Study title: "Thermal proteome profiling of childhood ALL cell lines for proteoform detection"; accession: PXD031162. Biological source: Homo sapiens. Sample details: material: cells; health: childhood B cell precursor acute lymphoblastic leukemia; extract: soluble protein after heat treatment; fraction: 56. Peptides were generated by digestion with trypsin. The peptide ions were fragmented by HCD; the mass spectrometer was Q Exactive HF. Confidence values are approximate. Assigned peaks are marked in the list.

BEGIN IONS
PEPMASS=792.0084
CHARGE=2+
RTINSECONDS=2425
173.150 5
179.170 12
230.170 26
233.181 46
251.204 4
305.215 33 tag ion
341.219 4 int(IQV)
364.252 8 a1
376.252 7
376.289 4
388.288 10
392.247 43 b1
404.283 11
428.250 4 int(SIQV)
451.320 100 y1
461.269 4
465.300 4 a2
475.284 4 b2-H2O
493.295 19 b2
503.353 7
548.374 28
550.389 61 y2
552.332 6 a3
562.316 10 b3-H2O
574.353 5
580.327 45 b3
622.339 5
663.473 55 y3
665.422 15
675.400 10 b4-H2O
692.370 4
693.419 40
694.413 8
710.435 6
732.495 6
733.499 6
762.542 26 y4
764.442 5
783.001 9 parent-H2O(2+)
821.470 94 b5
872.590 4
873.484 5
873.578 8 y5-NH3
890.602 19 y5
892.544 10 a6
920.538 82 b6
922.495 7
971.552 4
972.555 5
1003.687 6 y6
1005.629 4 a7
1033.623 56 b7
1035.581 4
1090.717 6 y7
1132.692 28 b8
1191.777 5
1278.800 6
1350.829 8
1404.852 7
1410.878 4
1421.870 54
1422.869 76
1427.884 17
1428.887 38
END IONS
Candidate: (tmtpro)-STSIQVIVK(tmtpro) [confident, 99%]
Mods: a TMTpro tag on the N-terminus and a TMTpro tag on K9
Chemical formula: C59[13C]14H129N13[15N]4O20
Monoisotopic mass: 1581.9951 Da
Intensity explained: 60%
Neutral mass: 1582.002 Da
Residues the ladder does not order: none